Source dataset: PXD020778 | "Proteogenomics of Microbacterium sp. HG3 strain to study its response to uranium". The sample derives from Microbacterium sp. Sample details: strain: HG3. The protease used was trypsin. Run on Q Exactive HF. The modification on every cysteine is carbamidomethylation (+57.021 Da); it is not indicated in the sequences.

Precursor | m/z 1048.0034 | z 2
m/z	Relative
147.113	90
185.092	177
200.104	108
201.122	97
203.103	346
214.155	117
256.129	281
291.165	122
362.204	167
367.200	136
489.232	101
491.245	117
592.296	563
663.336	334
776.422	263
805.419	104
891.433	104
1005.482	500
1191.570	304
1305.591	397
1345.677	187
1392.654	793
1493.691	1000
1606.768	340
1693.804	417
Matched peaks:
147.113 y1+
185.092 b2-H2O+
200.104 internal-AQ
201.122 y2-NH3+
203.103 b2+
256.129 b3-H2O+
362.204 y4+
489.232 b5+
491.245 y5+
592.296 y6+
663.336 y7+
776.422 y8+
891.433 y9+
1005.482 y10+
1191.570 y11+
1305.591 y12+
1392.654 y13+
1493.691 y14+
1606.768 y15+
1693.804 y16+
Peptide matches:
  TTAQSLTSNWNDLATESGAK | high, 99%
Molecular formula: C87H139N25O35
Mass error: +2.7 ppm
Intensity explained: 91%
Bond coverage: 15 of 19
Observed mass: 2093.992 Da
Order taken from the database: A3-Q4, S17-A19